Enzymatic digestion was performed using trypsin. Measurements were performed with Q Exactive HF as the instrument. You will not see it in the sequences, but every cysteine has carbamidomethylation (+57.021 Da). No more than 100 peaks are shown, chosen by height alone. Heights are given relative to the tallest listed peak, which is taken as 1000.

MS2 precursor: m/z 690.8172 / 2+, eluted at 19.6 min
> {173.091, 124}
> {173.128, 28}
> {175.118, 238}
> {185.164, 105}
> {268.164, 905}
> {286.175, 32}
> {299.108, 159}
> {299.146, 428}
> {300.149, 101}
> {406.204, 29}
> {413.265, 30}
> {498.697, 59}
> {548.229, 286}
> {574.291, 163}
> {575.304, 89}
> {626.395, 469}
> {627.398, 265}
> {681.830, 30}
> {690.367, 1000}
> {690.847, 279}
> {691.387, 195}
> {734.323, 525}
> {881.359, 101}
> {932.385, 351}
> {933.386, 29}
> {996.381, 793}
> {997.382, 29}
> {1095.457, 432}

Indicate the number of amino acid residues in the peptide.
Its length is 13 residues.

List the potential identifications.
ATIVDM(ox)CPASSGR [99%]

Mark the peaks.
{"268.164": "b3-H2O", "996.381": "y9", "734.323": "y7", "1095.457": "y10", "932.385": "y9-CH4SO", "548.229": "y10^2", "175.118": "y1", "574.291": "y6", "173.091": "b2", "881.359": "y8", "498.697": "y9^2", "286.175": "b3", "997.382": "y9 iso1", "406.204": "y4", "933.386": "y9-CH4SO iso1"}

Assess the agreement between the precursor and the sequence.
We calculate m/z 690.8159, so the error is +1.8 ppm.

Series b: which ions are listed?
b2 and b3.

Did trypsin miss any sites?
Missed sites: 0.